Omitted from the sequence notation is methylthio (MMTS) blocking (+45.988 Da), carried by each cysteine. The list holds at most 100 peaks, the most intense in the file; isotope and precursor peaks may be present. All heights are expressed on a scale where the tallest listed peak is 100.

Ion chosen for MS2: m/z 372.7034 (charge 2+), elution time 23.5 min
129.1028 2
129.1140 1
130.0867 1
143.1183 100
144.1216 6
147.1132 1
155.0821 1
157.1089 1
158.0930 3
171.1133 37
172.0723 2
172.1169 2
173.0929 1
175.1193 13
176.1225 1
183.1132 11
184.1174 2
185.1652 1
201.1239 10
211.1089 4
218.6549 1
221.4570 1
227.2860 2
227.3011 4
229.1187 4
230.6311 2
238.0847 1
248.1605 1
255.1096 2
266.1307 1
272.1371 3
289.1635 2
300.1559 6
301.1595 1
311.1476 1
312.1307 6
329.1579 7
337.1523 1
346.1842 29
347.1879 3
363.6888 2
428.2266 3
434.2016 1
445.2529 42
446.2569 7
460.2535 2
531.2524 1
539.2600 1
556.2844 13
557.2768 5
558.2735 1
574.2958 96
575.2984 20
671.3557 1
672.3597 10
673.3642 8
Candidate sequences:
1) AVEVGNR, confident
PTMs: none
Molecular formula: C30H53N11O11
Monoisotopic mass: 743.3926 Da
Backbone bonds with an ion: 5 of 6
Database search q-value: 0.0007
Measured neutral mass: 743.392 Da
Fragment annotation:
129.1140	Imm-R
143.1183	a2
144.1216	a2 iso1
157.1089	y1-H2O
158.0930	y1-NH3
171.1133	b2
172.0723	int(GN)
172.1169	b2 iso1
175.1193	y1
176.1225	y1 iso1
201.1239	int(VE-CO)
211.1089	int(VE-H2O)
229.1187	int(VE)
272.1371	y2-NH3
289.1635	y2
300.1559	b3
301.1595	b3 iso1
329.1579	y3-NH3
346.1842	y3
347.1879	y3 iso1
428.2266	y4-NH3
445.2529	y4
446.2569	y4 iso1
556.2844	y5-H2O
574.2958	y5
575.2984	y5 iso1

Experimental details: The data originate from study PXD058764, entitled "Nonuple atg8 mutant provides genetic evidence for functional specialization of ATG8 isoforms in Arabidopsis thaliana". Sample: Arabidopsis thaliana. Sample details: strain: Col-0; material: seedlings, 7-day-old; extract: streptavidin pull-down of biotinylated proteins, on-bead trypsin digest. Protease used: trypsin. The peptide ions were fragmented by HCD; the mass spectrometer was Orbitrap Exploris 480.